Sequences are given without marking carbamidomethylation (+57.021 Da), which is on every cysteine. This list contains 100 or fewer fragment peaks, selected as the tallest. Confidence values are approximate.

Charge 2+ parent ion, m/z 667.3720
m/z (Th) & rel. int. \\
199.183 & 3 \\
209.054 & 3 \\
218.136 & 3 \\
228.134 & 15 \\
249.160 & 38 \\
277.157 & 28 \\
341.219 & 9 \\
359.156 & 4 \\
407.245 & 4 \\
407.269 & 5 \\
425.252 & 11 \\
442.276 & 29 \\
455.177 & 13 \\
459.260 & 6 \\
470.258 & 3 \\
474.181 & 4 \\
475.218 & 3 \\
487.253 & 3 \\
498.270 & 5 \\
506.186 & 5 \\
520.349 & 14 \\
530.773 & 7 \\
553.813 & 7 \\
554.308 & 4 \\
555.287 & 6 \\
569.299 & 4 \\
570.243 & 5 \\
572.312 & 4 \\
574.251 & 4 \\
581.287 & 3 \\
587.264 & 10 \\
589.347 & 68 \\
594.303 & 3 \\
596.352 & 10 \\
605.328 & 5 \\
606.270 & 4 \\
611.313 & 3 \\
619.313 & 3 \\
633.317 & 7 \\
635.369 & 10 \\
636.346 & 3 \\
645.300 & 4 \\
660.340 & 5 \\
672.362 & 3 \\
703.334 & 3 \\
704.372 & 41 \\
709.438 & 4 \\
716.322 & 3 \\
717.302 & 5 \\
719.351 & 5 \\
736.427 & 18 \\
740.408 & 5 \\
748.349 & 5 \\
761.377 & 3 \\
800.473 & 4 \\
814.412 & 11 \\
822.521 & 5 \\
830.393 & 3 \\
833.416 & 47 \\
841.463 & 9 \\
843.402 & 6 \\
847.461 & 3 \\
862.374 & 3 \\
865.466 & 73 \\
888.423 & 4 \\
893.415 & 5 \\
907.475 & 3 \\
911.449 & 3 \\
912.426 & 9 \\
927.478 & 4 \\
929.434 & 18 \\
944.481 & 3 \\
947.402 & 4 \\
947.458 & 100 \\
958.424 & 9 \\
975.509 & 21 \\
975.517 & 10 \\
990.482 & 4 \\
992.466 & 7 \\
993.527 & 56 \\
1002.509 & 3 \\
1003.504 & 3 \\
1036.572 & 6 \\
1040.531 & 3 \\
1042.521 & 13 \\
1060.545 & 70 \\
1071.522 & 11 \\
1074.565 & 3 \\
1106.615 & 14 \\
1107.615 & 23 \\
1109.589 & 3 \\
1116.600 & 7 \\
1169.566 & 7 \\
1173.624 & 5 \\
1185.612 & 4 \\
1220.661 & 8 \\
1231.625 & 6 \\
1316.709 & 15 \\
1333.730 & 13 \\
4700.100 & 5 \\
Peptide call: LNIQETDIFLK (confident)
Modifications: none | Formula: C61H100N14O19 | Mass error: +0.4 ppm | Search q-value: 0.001 | Neutral mass: 1332.729 Da
Interpreted peaks: b2+ (228.134) | b3+ (341.219) | int QET (359.156) | y3+ (407.269) | int QETD (474.181) | y4+ (520.349) | y9++ (553.813) | b5-NH3+ (581.287) | y5+ (635.369) | y6+ (736.427) | y7-H2O+ (847.461) | y7+ (865.466) | b8+ (927.478) | y8-H2O+ (975.517) | y8+ (993.527) | b9+ (1074.565) | y9+ (1106.615) | y10+ (1220.661)

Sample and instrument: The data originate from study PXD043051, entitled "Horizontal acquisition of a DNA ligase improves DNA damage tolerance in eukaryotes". Source species: Adineta vaga. The protease used was trypsin. Acquisition instrument: timsTOF Pro.